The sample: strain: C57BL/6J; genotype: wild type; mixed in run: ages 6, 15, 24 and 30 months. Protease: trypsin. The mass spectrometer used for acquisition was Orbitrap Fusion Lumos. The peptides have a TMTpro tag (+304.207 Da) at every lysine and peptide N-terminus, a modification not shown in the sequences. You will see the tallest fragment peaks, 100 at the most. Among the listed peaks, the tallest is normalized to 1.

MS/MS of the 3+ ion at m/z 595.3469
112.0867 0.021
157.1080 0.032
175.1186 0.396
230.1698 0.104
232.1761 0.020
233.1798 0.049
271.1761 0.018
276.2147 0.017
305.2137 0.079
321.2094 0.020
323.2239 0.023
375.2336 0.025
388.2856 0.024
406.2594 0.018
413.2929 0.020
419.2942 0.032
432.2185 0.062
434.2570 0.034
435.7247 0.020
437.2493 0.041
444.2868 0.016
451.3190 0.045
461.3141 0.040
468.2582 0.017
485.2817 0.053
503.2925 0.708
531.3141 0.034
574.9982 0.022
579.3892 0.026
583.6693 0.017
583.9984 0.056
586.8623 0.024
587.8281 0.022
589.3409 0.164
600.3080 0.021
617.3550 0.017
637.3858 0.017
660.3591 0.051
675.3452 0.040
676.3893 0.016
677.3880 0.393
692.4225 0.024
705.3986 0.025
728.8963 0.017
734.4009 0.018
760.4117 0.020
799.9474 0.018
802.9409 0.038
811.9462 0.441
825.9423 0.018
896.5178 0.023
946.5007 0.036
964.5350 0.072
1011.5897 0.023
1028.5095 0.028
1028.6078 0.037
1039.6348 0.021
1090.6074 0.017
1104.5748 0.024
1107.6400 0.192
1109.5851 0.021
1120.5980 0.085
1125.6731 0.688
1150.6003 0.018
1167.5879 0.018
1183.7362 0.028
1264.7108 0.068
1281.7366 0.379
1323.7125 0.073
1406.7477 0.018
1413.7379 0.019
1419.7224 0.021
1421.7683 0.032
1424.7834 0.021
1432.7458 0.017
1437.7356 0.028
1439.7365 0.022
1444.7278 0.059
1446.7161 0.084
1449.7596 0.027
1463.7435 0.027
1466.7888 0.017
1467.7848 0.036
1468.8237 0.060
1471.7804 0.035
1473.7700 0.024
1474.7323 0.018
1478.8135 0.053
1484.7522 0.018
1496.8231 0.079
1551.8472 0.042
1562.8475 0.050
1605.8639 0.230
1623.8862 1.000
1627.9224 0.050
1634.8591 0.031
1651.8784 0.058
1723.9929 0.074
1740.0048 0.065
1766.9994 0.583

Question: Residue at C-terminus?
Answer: Arginine, symbol R.

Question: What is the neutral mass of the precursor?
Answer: The m/z less the proton mass (1.00728), all multiplied by 3, is 1783.019 Da.

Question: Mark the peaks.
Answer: y1 +R 175.1186, y3 +SL 375.2336, y4 +Q 503.2925, y6 +GD 675.3452, y7 +K 1107.6400, y9 +TD 1323.7125, b1 +R 461.3141, b3 +TD 677.3880, b6 +KGD 1281.7366, b7²⁺ +Q 705.3986, b8 +S 1496.8231, y1-H2O 157.1080, y2-NH3 271.1761, y4-H2O 485.2817, y5-H2O 600.3080, y7-NH3 1090.6074, b3-NH3 660.3591, b6-NH3 1264.7108, b8-H2O 1478.8135, a8 1468.8237, prec-H2O³⁺ 589.3409, imm. R-NH3 112.0867, intact tag 305.2137

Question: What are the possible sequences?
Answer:
1. RTDKGDQSLR - 0.99

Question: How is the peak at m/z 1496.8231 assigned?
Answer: m/z 1496.8231 = b8; the first 8 residues (RTDKGDQS), charge 1+.